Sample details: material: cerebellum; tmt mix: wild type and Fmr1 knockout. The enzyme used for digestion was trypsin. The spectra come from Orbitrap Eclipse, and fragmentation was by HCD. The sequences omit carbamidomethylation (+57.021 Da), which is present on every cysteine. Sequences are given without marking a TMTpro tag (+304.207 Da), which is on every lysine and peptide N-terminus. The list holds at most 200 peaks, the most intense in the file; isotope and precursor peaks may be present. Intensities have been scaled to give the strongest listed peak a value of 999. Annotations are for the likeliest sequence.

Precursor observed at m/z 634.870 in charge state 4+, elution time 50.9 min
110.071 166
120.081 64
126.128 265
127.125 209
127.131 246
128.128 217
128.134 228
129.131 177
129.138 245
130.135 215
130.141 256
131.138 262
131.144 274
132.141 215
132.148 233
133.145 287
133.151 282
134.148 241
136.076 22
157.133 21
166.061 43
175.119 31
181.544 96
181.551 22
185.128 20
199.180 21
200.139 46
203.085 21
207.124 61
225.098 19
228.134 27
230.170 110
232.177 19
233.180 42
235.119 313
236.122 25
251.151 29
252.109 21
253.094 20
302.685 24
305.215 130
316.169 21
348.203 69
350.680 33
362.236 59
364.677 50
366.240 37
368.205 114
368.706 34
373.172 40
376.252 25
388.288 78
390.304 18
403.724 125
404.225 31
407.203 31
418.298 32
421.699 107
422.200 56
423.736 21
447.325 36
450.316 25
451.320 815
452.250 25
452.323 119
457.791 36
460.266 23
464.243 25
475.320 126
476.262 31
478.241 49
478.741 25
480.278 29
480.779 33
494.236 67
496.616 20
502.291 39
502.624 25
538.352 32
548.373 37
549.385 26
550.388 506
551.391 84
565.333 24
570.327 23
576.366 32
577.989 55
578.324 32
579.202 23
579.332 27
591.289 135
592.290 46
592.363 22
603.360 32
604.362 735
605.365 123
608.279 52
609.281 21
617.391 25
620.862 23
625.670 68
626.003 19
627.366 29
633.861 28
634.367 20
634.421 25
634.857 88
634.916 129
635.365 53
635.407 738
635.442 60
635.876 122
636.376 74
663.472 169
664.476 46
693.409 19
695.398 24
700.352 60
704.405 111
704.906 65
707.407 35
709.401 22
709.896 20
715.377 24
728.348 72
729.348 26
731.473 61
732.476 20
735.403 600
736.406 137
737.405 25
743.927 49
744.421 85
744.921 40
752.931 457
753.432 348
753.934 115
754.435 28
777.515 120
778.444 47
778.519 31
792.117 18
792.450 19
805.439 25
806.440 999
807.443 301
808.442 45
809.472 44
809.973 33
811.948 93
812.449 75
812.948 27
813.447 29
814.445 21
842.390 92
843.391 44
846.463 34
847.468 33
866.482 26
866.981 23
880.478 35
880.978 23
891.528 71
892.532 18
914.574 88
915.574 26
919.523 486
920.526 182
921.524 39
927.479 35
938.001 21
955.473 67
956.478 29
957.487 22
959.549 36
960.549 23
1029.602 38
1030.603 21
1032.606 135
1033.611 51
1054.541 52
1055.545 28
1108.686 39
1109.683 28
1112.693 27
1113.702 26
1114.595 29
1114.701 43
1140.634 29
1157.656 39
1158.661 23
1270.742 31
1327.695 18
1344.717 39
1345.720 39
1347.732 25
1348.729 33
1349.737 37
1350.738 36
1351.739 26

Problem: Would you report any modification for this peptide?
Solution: No reportable modification.

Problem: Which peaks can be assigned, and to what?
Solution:
451.320	y(1) +K
550.388	y(2) +V
663.472	y(3) +L
777.515	y(4) +N
914.574	y(5) +H
457.791	y(5)^2
1029.602	y(6) +D
1157.656	y(7) +Q
1270.742	y(8) +L
704.405	y(9)^2 +H
752.931	y(10)^2 +P
502.291	y(10)^3
809.472	y(11)^2 +L
362.236	b(1) +G
475.320	b(2) +L
604.362	b(3) +E
735.403	b(4) +M
806.440	b(5) +A
919.523	b(6) +L
1032.606	b(7) +L
811.948	b(12)^2
880.478	b(13)^2 +H
1140.634	y(7)-NH3
570.327	y(7)-H2O^2
627.366	y(8)-NH3^2
695.398	y(9)-H2O^2
743.927	y(10)-H2O^2
744.421	y(10)-NH3^2
447.325	a(2)
576.366	a(3)
707.407	a(4)
778.444	a(5)
891.528	a(6)
157.133	internal AL-CO
185.128	internal AL
200.139	internal NL-CO
203.085	internal MA
207.124	internal PH-CO
225.098	internal DH-CO
228.134	internal NL
235.119	internal PH
251.151	internal HL
252.109	internal HN
253.094	internal DH
316.169	internal MAL
348.203	internal LPH
476.262	internal PHLQ
494.236	internal HLQD
591.289	internal PHLQD
728.348	internal PHLQDH
110.071	Imm-H
305.215	tag ion
126.128	reporter ion
127.125	reporter ion
127.131	reporter ion
128.128	reporter ion
128.134	reporter ion
129.131	reporter ion
129.138	reporter ion
130.135	reporter ion
130.141	reporter ion
131.138	reporter ion
131.144	reporter ion
132.141	reporter ion
132.148	reporter ion
133.145	reporter ion
133.151	reporter ion
134.148	reporter ion
236.122	internal PH M+1
452.323	y(1) M+1
502.624	y(10)^3 M+1
551.391	y(2) M+1
592.290	internal PHLQD M+1
605.365	b(3) M+1
664.476	y(3) M+1
704.906	y(9)^2 M+1
729.348	internal PHLQDH M+1
736.406	b(4) M+1
737.405	b(4) M+2
744.921	y(10)-NH3^2 M+1
753.432	y(10)^2 M+1
753.934	y(10)^2 M+2
754.435	y(10)^2 M+3
778.519	y(4) M+1
807.443	b(5) M+1
808.442	b(5) M+2
809.973	y(11)^2 M+1
812.449	b(12)^2 M+1
812.948	b(12)^2 M+2
813.447	b(12)^2 M+3
880.978	b(13)^2 M+1
892.532	a(6) M+1
915.574	y(5) M+1
920.526	b(6) M+1
921.524	b(6) M+2
1030.603	y(6) M+1
1033.611	b(7) M+1
1158.661	y(7) M+1

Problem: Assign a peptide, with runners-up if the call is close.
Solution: GLEMALLPHLQDHNLVK, 99%

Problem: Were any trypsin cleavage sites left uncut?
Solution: There are none.

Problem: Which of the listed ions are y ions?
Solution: y1, y2, y3, y4, y5, y6, y7, y8, y9, y10 and y11.